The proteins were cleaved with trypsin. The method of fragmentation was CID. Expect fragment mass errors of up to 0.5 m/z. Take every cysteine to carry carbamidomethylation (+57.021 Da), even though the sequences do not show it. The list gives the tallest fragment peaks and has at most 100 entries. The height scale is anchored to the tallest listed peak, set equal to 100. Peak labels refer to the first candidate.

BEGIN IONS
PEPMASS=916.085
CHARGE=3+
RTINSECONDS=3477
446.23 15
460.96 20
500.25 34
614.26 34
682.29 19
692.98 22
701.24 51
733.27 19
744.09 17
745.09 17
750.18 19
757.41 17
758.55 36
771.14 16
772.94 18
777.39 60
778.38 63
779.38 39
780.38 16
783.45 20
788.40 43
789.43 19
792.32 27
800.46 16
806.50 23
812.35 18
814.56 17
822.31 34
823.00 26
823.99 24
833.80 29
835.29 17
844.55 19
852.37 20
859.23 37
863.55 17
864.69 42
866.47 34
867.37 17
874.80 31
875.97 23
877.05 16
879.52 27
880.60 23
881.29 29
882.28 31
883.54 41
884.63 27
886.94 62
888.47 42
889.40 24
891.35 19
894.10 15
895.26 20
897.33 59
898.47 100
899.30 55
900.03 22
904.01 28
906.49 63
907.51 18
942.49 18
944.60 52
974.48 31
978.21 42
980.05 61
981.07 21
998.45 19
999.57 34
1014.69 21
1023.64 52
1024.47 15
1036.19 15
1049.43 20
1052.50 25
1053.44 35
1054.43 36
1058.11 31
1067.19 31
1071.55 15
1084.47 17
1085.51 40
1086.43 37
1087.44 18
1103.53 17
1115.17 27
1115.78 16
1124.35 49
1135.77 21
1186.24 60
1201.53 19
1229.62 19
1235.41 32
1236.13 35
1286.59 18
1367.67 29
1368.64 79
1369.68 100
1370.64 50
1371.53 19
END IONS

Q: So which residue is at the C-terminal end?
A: Arginine, R.

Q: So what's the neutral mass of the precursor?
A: M = (m/z − 1.00728) × 3 = 2745.233 Da.

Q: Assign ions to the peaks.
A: 500.25: y4, 614.26: y5 +N, 701.24: y6 +S, 788.40: y7 +S, 859.23: y8 +A, 974.48: y9 +D, 1103.53: y10 +E, 864.69: y15(2+), 978.21: y17(2+) +PE, 1135.77: y20(2+) +EAD, 1186.24: y21(2+) +T, 1235.41: y22(2+) +V, 792.32: b7, 772.94: b13(2+), 822.31: b14(2+) +V, 886.94: b15(2+) +E, 944.60: b16(2+) +D, 980.05: b17(2+) +A, 1023.64: b18(2+) +S, 1067.19: b19(2+) +S, 1124.35: b20(2+) +N, 1286.59: b23(2+) +PLD, 789.43: y7 13C

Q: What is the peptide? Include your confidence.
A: LYVTEADPEHEPYVEDASSNPLDR [high]

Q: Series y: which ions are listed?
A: y4, y5, y6, y7, y8, y9, y10, y15, y17, y20, y21 and y22.